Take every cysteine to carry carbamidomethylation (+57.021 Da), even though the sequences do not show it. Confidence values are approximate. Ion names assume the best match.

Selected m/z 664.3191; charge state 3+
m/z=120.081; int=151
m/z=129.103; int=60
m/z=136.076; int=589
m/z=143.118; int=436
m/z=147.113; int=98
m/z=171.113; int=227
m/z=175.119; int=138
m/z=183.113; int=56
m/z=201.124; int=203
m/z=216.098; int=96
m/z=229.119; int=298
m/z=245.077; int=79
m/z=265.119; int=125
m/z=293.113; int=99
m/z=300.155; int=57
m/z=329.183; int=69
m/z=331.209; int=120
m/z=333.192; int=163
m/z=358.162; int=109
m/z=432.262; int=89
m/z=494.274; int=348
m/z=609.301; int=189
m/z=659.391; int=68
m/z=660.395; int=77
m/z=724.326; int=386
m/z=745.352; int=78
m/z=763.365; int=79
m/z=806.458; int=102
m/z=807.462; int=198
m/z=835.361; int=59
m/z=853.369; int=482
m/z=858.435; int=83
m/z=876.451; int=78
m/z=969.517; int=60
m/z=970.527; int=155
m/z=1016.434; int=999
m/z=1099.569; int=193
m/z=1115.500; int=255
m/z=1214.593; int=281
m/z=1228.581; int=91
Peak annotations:
120.081  immonium F
136.076  immonium Y
143.118  a2+
171.113  b2+
175.119  y1+
216.098  int SQ
245.077  int ED
265.119  int YE-CO
293.113  int YE
300.155  b3+
329.183  int SQL
331.209  y3+
494.274  y4+
609.301  y5+
724.326  y6+
745.352  b7-H2O+
763.365  b7+
835.361  y7-H2O+
853.369  y7+
858.435  b8-H2O+
876.451  b8+
1016.434  y8+
1115.500  y9+
1228.581  y10+
Suggested sequence: GLETFSQLVYEDDYGVR (prob. 0.99)
Elemental formula: C89H131N21O31; Mass error: +1.7 ppm; Share of listed intensity explained: 71%; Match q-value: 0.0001; Taxon: Danio rerio; Observed mass: 1989.935 Da; Order taken from the database: G1-L2, T4-Q7, G15-V16

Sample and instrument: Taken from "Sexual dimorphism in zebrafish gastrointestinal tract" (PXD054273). Derived from Danio rerio. The protease here was trypsin. Precursors were fragmented using HCD; instrument: Q Exactive HF.